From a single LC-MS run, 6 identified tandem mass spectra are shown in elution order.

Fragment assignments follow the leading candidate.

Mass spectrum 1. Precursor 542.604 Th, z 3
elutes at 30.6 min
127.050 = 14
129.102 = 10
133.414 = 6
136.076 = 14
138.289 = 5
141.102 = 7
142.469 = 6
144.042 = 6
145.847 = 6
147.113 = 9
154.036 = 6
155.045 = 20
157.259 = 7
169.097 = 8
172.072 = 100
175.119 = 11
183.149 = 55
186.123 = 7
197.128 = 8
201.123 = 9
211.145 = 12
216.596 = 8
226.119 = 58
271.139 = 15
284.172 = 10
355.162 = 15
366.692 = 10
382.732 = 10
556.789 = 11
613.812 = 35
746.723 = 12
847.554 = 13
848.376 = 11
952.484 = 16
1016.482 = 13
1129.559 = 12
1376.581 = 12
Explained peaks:
- y1, 147.113
- y2, 284.172
- y9, 1016.482
- y10, 1129.559
- y11^2, 613.812
- b2, 172.072
- b3, 271.139
- y1-H2O, 129.102
- y9-CH4SO, 952.484
- b2-NH3, 155.045
Peptide call: GNVEPLGATEM(ox)INHK - confident
Calculated monoisotopic mass: 1624.7879 Da
Explained intensity: 41%
Species: Candidatus Thiodictyon

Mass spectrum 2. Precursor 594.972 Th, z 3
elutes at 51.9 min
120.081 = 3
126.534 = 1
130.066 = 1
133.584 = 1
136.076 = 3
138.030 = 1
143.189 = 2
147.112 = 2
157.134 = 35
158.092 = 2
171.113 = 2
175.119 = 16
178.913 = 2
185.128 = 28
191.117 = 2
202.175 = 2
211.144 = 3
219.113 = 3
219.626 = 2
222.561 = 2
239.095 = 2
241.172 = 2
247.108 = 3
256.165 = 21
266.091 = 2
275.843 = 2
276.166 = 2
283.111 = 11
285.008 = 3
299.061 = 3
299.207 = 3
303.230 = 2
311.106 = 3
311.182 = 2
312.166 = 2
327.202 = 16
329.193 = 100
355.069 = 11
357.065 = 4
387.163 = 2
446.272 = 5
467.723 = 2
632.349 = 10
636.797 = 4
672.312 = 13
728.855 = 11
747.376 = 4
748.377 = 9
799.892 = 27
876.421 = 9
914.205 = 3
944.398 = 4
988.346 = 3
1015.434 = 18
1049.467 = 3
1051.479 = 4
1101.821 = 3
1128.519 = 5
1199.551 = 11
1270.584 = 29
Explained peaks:
- y1, 175.119
- y3, 329.193
- y11^2, 636.797
- y12^2, 672.312
- y13^2, 728.855
- y15^2, 799.892
- b2, 185.128
- b3, 256.165
- b4, 327.202
- y1-NH3, 158.092
- y3-H2O, 311.182
- y3-NH3, 312.166
- a2, 157.134
- a4, 299.207
- internal DRD, 387.163
Peptide call: ALAAIALAEEDRDDPGR - fairly confident
Calculated monoisotopic mass: 1781.8908 Da
Explained intensity: 58%
Species: Candidatus Thiodictyon
Probable co-eluting peptide: M(ox)YEDWGLTR, charge 2, m/z 593.76; its peaks: y2 276.166, b2 311.106, y4 446.272, y5 632.349, y6 747.376, y7 876.421

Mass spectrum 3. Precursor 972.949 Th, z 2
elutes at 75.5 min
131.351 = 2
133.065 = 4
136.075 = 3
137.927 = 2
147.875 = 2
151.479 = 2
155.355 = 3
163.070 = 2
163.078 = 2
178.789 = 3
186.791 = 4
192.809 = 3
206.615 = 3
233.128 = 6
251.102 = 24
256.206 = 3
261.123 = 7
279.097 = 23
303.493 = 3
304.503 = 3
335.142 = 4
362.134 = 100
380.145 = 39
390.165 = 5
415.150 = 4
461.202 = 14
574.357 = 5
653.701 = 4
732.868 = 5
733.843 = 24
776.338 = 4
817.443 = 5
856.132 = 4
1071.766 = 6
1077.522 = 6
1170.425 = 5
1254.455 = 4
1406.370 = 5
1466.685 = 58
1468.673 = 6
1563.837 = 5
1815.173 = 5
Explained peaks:
- y6, 574.357
- y8, 817.443
- y10, 1077.522
- y13, 1466.685
- y13^2, 733.843
- b2, 279.097
- b3, 380.145
- b3-H2O, 362.134
- b4-H2O, 461.202
- a2, 251.102
- internal PY-CO, 233.128
- internal PY, 261.123
- internal PYE, 390.165
- imm Y, 136.075
Peptide call: DYTVPYEMEQDSIAGVK - fairly confident
Calculated monoisotopic mass: 1943.8823 Da
Explained intensity: 75%
Species: Candidatus Thiodictyon

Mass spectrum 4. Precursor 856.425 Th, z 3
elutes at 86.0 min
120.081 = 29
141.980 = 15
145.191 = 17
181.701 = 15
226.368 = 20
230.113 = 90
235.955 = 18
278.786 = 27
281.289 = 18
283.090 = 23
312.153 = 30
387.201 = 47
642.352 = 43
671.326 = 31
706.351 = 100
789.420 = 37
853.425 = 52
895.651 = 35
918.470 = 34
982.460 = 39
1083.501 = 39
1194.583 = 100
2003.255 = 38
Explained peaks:
- y6, 706.351
- y7, 853.425
- y8, 982.460
- y9, 1083.501
- b3, 230.113
- b7, 642.352
- y7-CH4SO, 789.420
- y8-CH4SO, 918.470
- internal DPV, 312.153
- imm F, 120.081
Peptide call: SAAVAEISETDPVLTTEFGVEM(ox)VR - fairly confident
Calculated monoisotopic mass: 2566.2472 Da
Explained intensity: 55%
Species: Candidatus Thiodictyon

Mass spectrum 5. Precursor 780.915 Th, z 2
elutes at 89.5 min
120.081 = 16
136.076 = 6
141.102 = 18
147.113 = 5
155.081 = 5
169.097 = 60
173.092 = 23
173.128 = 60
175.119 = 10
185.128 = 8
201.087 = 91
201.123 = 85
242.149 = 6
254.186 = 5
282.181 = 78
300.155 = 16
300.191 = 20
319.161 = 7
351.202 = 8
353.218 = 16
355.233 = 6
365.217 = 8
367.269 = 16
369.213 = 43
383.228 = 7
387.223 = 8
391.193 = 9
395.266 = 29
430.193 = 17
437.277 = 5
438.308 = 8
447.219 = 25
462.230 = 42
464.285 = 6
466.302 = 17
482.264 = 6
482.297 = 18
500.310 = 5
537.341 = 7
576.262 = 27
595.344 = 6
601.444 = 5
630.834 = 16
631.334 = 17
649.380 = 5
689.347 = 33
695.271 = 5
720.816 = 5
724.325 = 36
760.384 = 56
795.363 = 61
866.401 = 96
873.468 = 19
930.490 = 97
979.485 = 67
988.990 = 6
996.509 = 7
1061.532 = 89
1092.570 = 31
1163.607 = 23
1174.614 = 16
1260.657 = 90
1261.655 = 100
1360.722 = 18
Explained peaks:
- y1, 147.113
- y3, 319.161
- y4, 447.219
- y5, 576.262
- y6, 689.347
- y7, 760.384
- y8, 873.468
- y9, 930.490
- y10, 1061.532
- y11, 1174.614
- y12, 1261.655
- y13, 1360.722
- b2, 201.123
- b3, 300.191
- b4, 387.223
- b5, 500.310
- y4-NH3, 430.193
- b3-H2O, 282.181
- b4-H2O, 369.213
- b5-H2O, 482.297
- a2, 173.128
- internal LA, 185.128
- internal GLA, 242.149
- internal GLAI, 355.233
Peptide call: SLVSIMGLAIEQGDK - fairly confident
Calculated monoisotopic mass: 1559.8229 Da
Explained intensity: 48%
Species: Candidatus Thiodictyon

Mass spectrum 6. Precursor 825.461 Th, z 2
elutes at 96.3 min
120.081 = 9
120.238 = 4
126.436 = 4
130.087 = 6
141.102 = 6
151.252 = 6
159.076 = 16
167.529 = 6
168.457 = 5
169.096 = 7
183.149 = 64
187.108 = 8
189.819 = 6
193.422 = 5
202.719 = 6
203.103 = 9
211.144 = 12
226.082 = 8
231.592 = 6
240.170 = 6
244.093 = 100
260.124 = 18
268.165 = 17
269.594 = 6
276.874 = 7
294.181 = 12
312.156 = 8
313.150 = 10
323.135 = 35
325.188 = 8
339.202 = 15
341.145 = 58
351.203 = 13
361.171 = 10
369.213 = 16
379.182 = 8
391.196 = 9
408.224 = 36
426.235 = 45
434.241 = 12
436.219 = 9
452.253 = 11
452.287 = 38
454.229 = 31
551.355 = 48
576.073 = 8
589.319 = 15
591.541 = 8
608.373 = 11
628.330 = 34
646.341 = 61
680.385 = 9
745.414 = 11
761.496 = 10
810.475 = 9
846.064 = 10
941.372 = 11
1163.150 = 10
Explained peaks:
- y4, 379.182
- y6, 589.319
- y7, 646.341
- y8, 745.414
- b2, 244.093
- b3, 341.145
- b4, 454.229
- y2-H2O, 159.076
- y3-H2O, 260.124
- y4-H2O, 361.171
- y7-H2O, 628.330
- b2-H2O, 226.082
- b3-H2O, 323.135
- b4-H2O, 436.219
- a3, 313.150
- a4, 426.235
- internal PA-CO, 141.102
- internal PA, 169.096
- internal PI-CO, 183.149
- internal TT, 203.103
- internal PI, 211.144
- internal PAV, 268.165
- internal NPI, 325.188
- internal PAVA, 339.202
- internal GPLT, 369.213
- internal PAVAL, 452.287
- internal PAVALV, 551.355
Peptide call: ENPIPAVALVGPLTTGT - fairly confident
Calculated monoisotopic mass: 1648.9036 Da
Explained intensity: 72%
Species: Candidatus Thiodictyon

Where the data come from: Sample species: Candidatus Thiodictyon syntrophicum str. Cad16. Purple sulfur bacterium str. Cad16T cultures were incubated in dialysis bags in the Lake Cadagno chemocline for three months. Samples were taken during day (light) and night (dark) to compare the proteome by label-free quantitative proteomics. Experimental condition: strain: Cad16T; genome: GCA_002813775.1; material: cells from in situ dialysis bag culture; medium: autotrophic Pfennig's medium II; setting: Lake Cadagno chemocline, in situ. The peptides come from proteins digested with trypsin. MS2 spectra: HCD, acquired on Q Exactive.